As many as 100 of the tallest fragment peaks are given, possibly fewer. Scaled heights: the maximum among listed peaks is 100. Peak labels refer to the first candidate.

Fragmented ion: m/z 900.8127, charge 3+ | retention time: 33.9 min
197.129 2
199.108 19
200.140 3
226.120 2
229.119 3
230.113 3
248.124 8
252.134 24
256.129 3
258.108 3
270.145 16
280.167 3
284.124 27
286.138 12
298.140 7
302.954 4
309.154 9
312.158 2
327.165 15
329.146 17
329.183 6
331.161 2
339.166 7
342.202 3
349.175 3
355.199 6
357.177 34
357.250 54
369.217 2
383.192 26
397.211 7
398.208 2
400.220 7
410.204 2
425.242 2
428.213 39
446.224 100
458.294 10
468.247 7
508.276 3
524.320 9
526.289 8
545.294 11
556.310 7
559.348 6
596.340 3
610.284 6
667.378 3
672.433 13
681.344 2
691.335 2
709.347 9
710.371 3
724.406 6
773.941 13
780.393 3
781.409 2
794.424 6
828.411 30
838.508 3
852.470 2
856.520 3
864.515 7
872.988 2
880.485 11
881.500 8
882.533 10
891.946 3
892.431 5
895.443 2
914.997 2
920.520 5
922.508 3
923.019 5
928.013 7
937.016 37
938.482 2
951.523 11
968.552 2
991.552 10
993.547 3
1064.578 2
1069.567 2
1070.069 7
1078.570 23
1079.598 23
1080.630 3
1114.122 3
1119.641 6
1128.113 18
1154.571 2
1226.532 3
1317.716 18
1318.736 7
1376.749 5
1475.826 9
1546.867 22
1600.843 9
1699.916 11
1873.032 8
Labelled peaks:
m/z 248.12: y(3)
m/z 349.18: y(4)
m/z 446.22: y(5)
m/z 545.29: y(6)
m/z 828.41: y(9)
m/z 1154.57: y(12)
m/z 286.14: b(3)
m/z 357.18: b(4)
m/z 428.21: b(5)
m/z 556.31: b(6)
m/z 724.41: b(8)
m/z 781.41: b(9)
m/z 880.49: b(10)
m/z 951.52: b(11)
m/z 1376.75: b(15)
m/z 1475.83: b(16)
m/z 1546.87: b(17)
m/z 773.94: b(17)++
m/z 872.99: b(19)++
m/z 1873.03: b(20)
m/z 937.02: b(20)++
m/z 1078.57: b(23)++
m/z 1128.11: b(24)++
m/z 230.11: y(3)-H2O
m/z 331.16: y(4)-H2O
m/z 339.17: b(4)-H2O
m/z 410.20: b(5)-H2O
m/z 270.15: b(6)-NH3++
m/z 928.01: b(20)-H2O++
m/z 1069.57: b(23)-H2O++
m/z 1070.07: b(23)-NH3++
m/z 329.18: a(4)
m/z 400.22: a(5)
m/z 197.13: VP internal
m/z 199.11: PT internal
m/z 200.14: AK internal
m/z 226.12: QP internal
m/z 229.12: EV internal
m/z 258.11: DAA internal
m/z 284.12: PGE internal
m/z 298.14: PAE internal
m/z 309.15: PTQ-H2O internal
m/z 327.17: PTQ internal
m/z 369.22: VAPT internal
m/z 383.19: PGEV internal
m/z 397.21: PAEV internal
m/z 468.25: PAEVA internal
m/z 524.32: PAGVAK internal
m/z 610.28: PTQPGE internal
Proposed peptides: {"AVDAAKPAGVAKPAEVAPTQPGEVPTASA": "99%"}
Modifications: none; Monoisotopic mass: 2699.4130 Da; Cleavages seen: 17 of 28; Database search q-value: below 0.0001; Neutral mass: 2699.416 Da; Residues whose order the peaks leave open: A1-D3, P7-A8, K12-E15, P18-T19, P21-E23, A27-A29

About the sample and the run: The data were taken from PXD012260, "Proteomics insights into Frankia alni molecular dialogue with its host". This sample is of Frankia alni ACN14a origin. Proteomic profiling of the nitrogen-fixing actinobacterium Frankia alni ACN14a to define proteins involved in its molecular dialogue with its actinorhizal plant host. Experimental condition: strain: ACN14a. Proteins were subjected to digestion with trypsin. Acquired on Q Exactive.